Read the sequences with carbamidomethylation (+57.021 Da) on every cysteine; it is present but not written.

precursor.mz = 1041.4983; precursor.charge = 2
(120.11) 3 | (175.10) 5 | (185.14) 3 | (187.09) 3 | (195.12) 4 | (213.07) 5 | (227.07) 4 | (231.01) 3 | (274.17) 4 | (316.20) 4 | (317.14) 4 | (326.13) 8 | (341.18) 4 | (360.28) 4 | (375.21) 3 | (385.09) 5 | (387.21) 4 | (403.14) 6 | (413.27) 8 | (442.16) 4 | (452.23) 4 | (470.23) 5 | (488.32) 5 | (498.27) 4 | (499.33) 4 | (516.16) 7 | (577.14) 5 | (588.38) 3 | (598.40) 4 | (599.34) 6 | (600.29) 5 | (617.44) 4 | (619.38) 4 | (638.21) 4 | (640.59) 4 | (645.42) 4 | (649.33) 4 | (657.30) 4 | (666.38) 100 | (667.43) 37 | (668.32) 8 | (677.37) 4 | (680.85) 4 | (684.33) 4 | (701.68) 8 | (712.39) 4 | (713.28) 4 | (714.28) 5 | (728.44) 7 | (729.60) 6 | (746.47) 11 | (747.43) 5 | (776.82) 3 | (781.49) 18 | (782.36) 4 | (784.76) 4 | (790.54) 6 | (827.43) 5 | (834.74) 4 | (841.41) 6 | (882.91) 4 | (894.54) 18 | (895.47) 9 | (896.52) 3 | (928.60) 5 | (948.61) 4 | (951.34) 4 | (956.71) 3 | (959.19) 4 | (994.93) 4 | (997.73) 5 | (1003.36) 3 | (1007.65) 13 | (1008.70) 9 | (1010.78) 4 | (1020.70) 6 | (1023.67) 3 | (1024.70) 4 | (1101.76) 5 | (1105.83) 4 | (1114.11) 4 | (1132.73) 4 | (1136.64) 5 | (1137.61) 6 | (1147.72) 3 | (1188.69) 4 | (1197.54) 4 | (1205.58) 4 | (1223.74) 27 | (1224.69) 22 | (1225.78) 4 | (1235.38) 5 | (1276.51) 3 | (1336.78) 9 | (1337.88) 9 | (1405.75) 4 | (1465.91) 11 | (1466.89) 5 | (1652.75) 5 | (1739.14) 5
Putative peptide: ETLSGEEISEILDPSGSYR
Conf.: 99%
Molecular formula: C88H140N22O36; Error: +1.0 ppm; Cleavages seen: 10 of 18; Protein match: Membrane protein FtsH1 (TGME49_259260, S8F7C1); Species: Toxoplasma gondii
Assigned peaks: 175.10 -> y1, 413.27 -> b4-H2O, 488.32 -> b5, 599.34 -> b6-H2O, 617.44 -> b6, 649.33 -> y6-NH3, 666.38 -> y6, 667.43 -> y6+i, 728.44 -> b7-H2O, 746.47 -> b7, 747.43 -> b7+i, 781.49 -> y7, 782.36 -> y7+i, 894.54 -> y8, 895.47 -> y8+i, 928.60 -> b9-H2O, 1007.65 -> y9, 1008.70 -> y9+i, 1136.64 -> y10, 1188.69 -> b11, 1223.74 -> y11, 1224.69 -> y11+i, 1336.78 -> y12, 1337.88 -> y12+i, 1465.91 -> y13, 1466.89 -> y13+i

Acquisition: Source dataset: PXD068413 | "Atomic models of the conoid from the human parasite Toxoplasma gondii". Species of origin: Toxoplasma gondii. Proteolysis was carried out with trypsin. What were the spectra measured on? Orbitrap Eclipse. MS2 resolution: low (0.5 m/z tolerance).